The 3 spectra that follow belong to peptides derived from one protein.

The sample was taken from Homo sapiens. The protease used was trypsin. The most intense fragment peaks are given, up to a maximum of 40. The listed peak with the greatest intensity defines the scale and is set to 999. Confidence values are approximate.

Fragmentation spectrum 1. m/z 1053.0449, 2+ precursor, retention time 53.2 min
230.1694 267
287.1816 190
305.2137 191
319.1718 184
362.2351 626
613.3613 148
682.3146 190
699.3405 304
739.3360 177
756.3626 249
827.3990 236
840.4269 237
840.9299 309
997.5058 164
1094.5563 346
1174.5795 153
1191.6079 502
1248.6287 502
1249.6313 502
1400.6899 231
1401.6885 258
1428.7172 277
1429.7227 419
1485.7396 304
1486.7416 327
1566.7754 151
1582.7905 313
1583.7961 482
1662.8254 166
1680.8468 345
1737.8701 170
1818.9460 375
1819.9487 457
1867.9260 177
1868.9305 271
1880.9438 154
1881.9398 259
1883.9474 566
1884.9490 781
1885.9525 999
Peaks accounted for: 319.1718 is y3, 699.3405 is y7, 756.3626 is y8, 827.3990 is y9, 997.5058 is y11, 1094.5563 is y12, 1191.6079 is y13, 1248.6287 is y14, 362.2351 is b1, 613.3613 is b4, 682.3146 is y7-NH3, 739.3360 is y8-NH3, 1174.5795 is y13-NH3, 1428.7172 is y16-CH4SO, 1485.7396 is y17-CH4SO, 1582.7905 is y18-CH4SO, 305.2137 is cleaved tag, 1249.6313 is y14 M+1, 1429.7227 is y16-CH4SO M+1, 1486.7416 is y17-CH4SO M+1, 1583.7961 is y18-CH4SO M+1
Proposed peptides: {"(tmtpro)-GPPGPM(ox)GPPGLAGPPGESGR": "99%"}

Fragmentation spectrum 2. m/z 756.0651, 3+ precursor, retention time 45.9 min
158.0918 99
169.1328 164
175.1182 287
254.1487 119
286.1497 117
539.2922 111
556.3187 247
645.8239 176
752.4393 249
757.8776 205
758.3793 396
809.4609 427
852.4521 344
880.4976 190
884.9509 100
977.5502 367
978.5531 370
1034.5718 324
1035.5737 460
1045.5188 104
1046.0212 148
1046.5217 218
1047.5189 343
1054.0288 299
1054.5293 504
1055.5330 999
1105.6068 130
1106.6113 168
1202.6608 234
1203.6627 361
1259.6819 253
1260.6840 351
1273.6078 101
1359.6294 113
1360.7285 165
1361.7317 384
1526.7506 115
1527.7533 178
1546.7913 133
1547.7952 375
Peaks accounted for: 175.1182 is y1, 556.3187 is y6, 752.4393 is y8, 809.4609 is y9, 880.4976 is y10, 977.5502 is y11, 1034.5718 is y12, 1105.6068 is y13, 1202.6608 is y14, 1259.6819 is y15, 1360.7285 is y16, 1546.7913 is y18, 757.8776 is b14²⁺, 158.0918 is y1-NH3, 286.1497 is y3-NH3, 539.2922 is y6-NH3, 254.1487 is int. GPV, 978.5531 is y11 M+1, 1106.6113 is y13 M+1, 1260.6840 is y15 M+1
Proposed peptides: {"(tmtpro)-SGDRGETGPAGPAGPVGPVGAR": "99%"}

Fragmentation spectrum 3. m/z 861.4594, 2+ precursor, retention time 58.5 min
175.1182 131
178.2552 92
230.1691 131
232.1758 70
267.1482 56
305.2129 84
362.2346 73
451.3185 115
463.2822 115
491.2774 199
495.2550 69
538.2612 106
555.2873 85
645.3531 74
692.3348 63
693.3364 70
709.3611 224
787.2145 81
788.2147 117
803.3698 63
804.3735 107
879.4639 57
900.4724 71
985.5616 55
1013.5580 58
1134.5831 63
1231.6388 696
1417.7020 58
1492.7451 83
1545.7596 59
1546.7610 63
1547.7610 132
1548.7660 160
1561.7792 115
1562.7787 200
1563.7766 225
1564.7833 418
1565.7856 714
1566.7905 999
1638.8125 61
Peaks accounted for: 175.1182 is y1, 555.2873 is y5, 709.3611 is y7, 879.4639 is y9, 1134.5831 is y12, 1231.6388 is y13, 362.2346 is b1, 491.2774 is b2, 645.3531 is b4, 900.4724 is b7, 1013.5580 is b8, 538.2612 is y5-NH3, 692.3348 is y7-NH3, 463.2822 is a2, 985.5616 is a8, 305.2129 is cleaved tag
Proposed peptides: {"(tmtpro)-GEPGPTGLPGPPGER": "99%"}

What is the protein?
Collagen alpha-1(I) chain (COL1A1, P02452).

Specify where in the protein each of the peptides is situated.
GEPGPTGLPGPPGER (473-487), GPPGPMGPPGLAGPPGESGR (995-1014), SGDRGETGPAGPAGPVGPVGAR (1063-1084).

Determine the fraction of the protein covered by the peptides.
The peptides include 57 of the 1464 residues of the protein (4%).